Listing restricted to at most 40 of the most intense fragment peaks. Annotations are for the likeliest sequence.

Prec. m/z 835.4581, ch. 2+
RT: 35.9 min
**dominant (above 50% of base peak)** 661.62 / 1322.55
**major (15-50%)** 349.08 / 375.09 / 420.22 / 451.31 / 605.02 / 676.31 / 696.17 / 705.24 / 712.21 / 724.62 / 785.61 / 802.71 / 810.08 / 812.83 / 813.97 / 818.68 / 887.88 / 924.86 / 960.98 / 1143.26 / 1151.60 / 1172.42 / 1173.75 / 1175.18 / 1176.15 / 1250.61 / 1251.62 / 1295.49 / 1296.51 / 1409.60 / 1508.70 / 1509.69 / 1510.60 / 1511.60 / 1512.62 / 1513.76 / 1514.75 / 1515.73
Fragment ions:
375.09,y3
420.22,b1
676.31,y6
1151.60,y10
1250.61,y11
1251.62,y11+i
1295.49,b9
1296.51,b9+i
Sequences that fit:
1. (itraq8)-DVFQSLVSDSIR	90%
Mods: an iTRAQ 8-plex tag on the N-terminus | Elemental formula: C66[13C]7H120N19[15N]O24 | Error: +1.6 ppm | Matched intensity: 19% | Bond coverage: 4 of 11 | Protein match: Mannosyl-oligosaccharide glucosidase (CWH41, P53008) | Residues: 243-254

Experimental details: The analysed material came from Saccharomyces cerevisiae. The protease used was trypsin. Fragmentation: CID. Fragment masses are of low resolution, good to about 0.5 m/z.